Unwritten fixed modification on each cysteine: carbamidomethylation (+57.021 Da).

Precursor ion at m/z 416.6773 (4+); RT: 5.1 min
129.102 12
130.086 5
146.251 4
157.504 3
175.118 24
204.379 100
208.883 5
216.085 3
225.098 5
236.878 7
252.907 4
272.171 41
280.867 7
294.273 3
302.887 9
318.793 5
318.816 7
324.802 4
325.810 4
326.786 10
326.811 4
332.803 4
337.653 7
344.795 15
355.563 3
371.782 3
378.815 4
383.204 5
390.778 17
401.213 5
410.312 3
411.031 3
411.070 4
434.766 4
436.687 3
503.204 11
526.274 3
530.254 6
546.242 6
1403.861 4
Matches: {"HSSPHQSEDEEEPR": "99%"}
Theoretical neutral mass: 1662.6870 Da
Precursor error: -4.1 ppm
Share of listed intensity explained: 31%
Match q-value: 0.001
Protein: Glycogen [starch] synthase, muscle (Gys1, Q9Z1E4)
Residues: 651-664
Protein's organism: Mus musculus
Annotation: 175.12 [y1], 272.17 [y2], 401.21 [y3], 530.25 [y4], 225.10 [b2], 546.24 [b5], 337.65 [b6^2], 503.20 [b9^2], 378.82 [b10^3], 383.20 [y3-H2O], 436.69 [b8-H2O^2]

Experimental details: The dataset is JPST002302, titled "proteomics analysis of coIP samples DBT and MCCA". The biological material was derived from Mus musculus. Experimental condition: genotype: wild type; treatment: IgG control pull-down. The peptides come from proteins digested with trypsin. Measured on Q Exactive (HCD).